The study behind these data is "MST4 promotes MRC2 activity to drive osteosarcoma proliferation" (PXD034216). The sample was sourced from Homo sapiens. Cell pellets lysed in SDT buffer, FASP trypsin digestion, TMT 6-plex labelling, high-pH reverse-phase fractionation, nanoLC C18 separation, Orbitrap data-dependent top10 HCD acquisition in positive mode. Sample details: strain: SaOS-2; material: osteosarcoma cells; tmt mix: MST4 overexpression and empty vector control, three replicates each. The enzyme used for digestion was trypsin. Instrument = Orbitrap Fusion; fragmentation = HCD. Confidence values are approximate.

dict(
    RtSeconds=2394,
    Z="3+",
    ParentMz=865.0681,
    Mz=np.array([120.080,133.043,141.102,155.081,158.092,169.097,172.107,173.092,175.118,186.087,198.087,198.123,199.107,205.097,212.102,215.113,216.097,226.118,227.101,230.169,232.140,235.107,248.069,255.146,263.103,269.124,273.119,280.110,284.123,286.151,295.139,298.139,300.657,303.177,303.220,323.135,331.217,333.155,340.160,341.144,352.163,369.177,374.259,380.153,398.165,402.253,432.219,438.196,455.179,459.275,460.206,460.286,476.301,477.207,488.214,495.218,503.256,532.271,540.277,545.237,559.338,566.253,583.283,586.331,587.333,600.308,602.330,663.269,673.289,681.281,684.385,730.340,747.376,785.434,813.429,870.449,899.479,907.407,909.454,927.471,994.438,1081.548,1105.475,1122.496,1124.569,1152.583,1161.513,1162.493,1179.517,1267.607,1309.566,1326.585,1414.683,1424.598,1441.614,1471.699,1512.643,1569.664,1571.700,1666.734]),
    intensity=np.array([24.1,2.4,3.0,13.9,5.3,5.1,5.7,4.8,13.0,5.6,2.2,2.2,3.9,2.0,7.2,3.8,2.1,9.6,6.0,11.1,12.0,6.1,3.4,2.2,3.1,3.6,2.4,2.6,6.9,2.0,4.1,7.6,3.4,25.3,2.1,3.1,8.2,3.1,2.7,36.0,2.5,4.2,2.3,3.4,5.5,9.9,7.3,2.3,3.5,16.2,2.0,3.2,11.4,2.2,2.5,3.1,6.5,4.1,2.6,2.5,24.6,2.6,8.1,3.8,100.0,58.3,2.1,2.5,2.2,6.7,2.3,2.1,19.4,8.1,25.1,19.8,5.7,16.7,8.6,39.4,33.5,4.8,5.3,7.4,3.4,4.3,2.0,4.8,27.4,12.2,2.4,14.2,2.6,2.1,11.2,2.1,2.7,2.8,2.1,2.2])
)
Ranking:
1) [+229.1629]-TAGQPEGGPGADFGQSC[+57.0215]FPAEAGR (confidence 99%)
Chemical formula: C107[13C]4H166N31[15N]O38S | Error: -1.6 ppm | Bond coverage: 23 of 23 | Observed mass: 2592.182 Da | Residues whose order the peaks leave open: none
Fragment annotation: 587.333: b4; 600.308: y6; 927.471: b8; 341.144: int(PEGG); 994.438: y9; 1179.517: y11; 303.177: y3; 813.429: b6; 559.338: a4; 120.080: imm. F; 870.449: b7; 747.376: y7; 907.407: y8; 459.275: b3; 1326.585: y12; 155.081: int(GP); 175.118: y1; 1267.607: b12; 232.140: y2; 1441.614: y13; 230.169: tag ion; 402.253: b2; 226.118: int(QP); 909.454: b8-H2O; 331.217: b1; 583.283: y6-NH3; 785.434: a6; 298.139: int(PAE); 1122.496: y10; 432.219: y4; 212.102: int(GGP); 284.123: int(PEG); 503.256: y5; 235.107: int(DF-CO); 227.101: int(PE); 899.479: a8; 186.087: int(GQ); 158.092: y1-NH3; 1105.475: y10-NH3; 169.097: int(PA); 1162.493: y11-NH3; 1081.548: b10; 1152.583: b11; 369.177: int(PAEA); 199.107: int(PE-CO); 215.113: y2-NH3; 269.124: int(GGPG); 300.657: y6++; 248.069: int(SC[+57.0215]); 495.218: int(PEGGPG); 263.103: int(DF); 333.155: int(FGQ); 141.102: int(PA-CO); 1569.664: y15; 1512.643: y14; 1414.683: b13; 545.237: int(PGADFG); 488.214: int(PGADF); 1309.566: y12-NH3; 133.043: imm. C(cam); 273.119: int(GQS); 438.196: int(PEGGP); 374.259: a2; 684.385: b5; 1666.734: y16; 198.123: int(QP-CO); 198.087: int(QS-H2O); 303.220: a1; 1471.699: b14; 216.097: int(QS); 205.097: int(FG); 1161.513: y11-H2O; 286.151: y3-NH3